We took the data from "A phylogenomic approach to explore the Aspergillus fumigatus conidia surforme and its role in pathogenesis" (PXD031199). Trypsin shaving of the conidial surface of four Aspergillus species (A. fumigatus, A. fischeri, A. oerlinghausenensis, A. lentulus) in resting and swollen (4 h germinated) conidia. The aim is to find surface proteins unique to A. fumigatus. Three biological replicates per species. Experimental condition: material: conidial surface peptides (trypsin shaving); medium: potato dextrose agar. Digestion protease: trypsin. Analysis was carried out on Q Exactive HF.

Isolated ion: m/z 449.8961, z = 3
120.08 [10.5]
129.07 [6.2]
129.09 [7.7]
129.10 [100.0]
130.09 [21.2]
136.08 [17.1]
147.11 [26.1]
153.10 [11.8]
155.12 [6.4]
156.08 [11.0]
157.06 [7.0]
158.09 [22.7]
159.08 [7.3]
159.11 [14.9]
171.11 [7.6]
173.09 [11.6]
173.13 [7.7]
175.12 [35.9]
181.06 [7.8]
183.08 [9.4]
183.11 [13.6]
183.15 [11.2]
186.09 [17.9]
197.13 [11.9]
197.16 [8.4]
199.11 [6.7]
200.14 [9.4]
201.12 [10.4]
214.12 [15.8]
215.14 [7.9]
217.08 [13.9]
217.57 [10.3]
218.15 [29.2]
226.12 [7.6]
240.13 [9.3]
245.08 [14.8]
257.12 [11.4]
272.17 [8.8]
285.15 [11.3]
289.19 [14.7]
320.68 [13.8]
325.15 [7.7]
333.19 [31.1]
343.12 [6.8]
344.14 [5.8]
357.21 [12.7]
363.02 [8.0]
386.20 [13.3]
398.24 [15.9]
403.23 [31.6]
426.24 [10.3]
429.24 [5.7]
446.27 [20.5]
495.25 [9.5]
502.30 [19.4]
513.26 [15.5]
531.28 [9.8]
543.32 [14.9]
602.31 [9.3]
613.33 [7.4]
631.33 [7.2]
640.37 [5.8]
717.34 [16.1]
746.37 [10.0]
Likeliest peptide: KLDSSADEVNAAK
Probability correct: 0.99
Molecular formula: C55H94N16O23
Precursor error: -1.0 ppm
Bonds covered: 9 of 12
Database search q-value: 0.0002
Order not shown by the fragments: K1-D3
Fragment ions: [(129.10, "y1-H2O"), (130.09, "y1-NH3"), (147.11, "y1"), (200.14, "y2-H2O"), (201.12, "y2-NH3"), (218.15, "y2"), (257.12, "int(NAA)"), (285.15, "int(VNA)"), (289.19, "y3"), (344.14, "int(DEV)"), (357.21, "b3"), (386.20, "y4-NH3"), (403.23, "y4"), (426.24, "b4-H2O"), (502.30, "y5"), (513.26, "b5-H2O"), (531.28, "b5"), (602.31, "b6"), (613.33, "y6-H2O"), (631.33, "y6"), (717.34, "b7"), (746.37, "y7")]